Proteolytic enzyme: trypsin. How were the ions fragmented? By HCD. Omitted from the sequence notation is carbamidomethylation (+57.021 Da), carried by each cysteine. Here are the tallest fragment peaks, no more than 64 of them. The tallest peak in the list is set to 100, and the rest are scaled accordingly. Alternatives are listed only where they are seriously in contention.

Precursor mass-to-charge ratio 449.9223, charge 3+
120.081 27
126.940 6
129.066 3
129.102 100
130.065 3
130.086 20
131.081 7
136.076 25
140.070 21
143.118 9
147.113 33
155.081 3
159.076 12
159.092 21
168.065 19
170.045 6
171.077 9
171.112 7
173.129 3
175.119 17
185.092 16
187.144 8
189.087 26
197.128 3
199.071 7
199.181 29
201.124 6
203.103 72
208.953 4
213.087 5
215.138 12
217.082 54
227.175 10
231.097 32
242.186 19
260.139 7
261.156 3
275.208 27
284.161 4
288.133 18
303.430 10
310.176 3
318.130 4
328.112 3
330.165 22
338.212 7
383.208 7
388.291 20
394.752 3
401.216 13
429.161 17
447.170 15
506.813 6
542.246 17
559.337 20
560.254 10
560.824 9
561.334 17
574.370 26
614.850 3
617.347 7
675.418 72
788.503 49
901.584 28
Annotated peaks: {"147.113": "y1", "275.208": "y2", "388.291": "y3", "574.370": "y4", "675.418": "y5", "338.212": "y5++", "788.503": "y6", "394.752": "y6++", "901.584": "y7", "559.337": "y9++", "231.097": "b2", "318.130": "b3", "447.170": "b4", "560.254": "b5", "129.102": "y1-H2O", "130.086": "y1-NH3", "506.813": "y8-H2O++", "614.850": "y10-H2O++", "213.087": "b2-H2O", "429.161": "b4-H2O", "542.246": "b5-H2O", "203.103": "a2", "187.144": "int. IT-CO", "189.087": "int. ES-CO", "197.128": "int. IT-H2O", "199.071": "int. ES-H2O", "199.181": "int. II-CO", "215.138": "int. IT", "217.082": "int. ES", "227.175": "int. II", "242.186": "int. LK", "260.139": "int. TW-CO", "288.133": "int. TW", "330.165": "int. SEI", "383.208": "int. ITW-H2O", "401.216": "int. ITW", "159.092": "immonium W"}
Proposed sequence: TESEIITWLKK
Probability correct: 99%
Not ruled out: none
PTMs: none; Chemical formula: C62H102N14O19; Matched intensity: 77%; Backbone bonds with an ion: 9 of 10; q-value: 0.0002; Precursor neutral mass: 1346.745 Da